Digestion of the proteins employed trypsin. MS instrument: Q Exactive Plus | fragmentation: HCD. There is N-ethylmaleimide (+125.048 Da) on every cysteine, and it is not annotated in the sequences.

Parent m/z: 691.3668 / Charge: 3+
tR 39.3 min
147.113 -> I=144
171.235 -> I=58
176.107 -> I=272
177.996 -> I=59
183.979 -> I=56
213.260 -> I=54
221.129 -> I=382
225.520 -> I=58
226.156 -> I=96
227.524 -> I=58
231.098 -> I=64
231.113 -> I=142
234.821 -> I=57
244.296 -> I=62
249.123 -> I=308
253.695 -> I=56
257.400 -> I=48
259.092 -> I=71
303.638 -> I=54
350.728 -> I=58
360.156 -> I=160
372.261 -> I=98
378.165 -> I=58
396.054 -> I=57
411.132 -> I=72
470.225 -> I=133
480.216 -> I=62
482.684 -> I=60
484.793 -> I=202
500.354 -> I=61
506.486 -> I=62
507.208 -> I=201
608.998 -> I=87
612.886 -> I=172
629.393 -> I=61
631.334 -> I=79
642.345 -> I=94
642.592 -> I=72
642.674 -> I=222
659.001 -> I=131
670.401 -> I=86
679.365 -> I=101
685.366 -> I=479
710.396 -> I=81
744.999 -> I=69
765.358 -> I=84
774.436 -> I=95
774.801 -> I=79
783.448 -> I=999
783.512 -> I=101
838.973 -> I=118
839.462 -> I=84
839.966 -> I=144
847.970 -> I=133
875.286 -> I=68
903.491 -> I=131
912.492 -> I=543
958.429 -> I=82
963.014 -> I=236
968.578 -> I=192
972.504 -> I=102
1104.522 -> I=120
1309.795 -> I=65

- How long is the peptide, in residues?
  Residue count: 17.

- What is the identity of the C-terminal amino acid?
  Lysine, written K.

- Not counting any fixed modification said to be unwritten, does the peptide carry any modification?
  No, none to report.

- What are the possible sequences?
  1. FTEEPEDKKPLEEKPKK [confident]

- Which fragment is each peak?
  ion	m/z
y1	147.113
a2	221.129
KP internal	226.156
TE internal	231.098
b2-H2O	231.113
b2	249.123
EE internal	259.092
b3-H2O	360.156
y3	372.261
b3	378.165
PEDK internal	470.225
y8²⁺	484.793
y4	500.354
b4	507.208
y10²⁺	612.886
y5	629.393
y16³⁺	642.345
y11²⁺	670.401
parent-H2O³⁺	685.366
y13²⁺	783.448
y14-H2O²⁺	838.973
y14-NH3²⁺	839.462
y14-NH3²⁺ iso1	839.966
y14²⁺	847.970
y15-H2O²⁺	903.491
y15²⁺	912.492
y16²⁺	963.014
y8	968.578
b9	1104.522